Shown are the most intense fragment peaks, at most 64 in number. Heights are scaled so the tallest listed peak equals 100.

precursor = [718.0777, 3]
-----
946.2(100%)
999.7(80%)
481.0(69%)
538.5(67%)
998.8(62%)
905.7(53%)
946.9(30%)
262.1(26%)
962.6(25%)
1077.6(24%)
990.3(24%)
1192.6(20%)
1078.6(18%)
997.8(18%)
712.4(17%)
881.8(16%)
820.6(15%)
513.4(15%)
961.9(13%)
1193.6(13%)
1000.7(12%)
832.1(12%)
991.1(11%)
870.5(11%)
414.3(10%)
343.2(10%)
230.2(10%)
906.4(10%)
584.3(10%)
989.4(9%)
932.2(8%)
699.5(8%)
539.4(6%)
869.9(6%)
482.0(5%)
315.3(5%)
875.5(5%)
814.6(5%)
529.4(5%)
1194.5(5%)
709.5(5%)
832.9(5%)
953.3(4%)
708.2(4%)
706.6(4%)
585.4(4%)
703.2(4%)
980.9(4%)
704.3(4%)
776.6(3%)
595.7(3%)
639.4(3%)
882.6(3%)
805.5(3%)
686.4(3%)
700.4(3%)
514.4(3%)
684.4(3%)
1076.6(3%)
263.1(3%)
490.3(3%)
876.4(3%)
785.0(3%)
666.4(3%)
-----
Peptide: none found
Precursor neutral mass: 2151.211 Da

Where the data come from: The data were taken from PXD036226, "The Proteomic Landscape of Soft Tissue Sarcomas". Sample from Homo sapiens. Sample details: material: formalin-fixed paraffin-embedded tumour tissue; clinical group: soft tissue sarcoma; mixed: 10 sarcoma patient samples plus pooled reference; fraction: high-pH fraction 04. The peptides result from digestion with trypsin. Setup: Orbitrap Fusion Lumos, CID. Fragment tolerance: 0.5 m/z.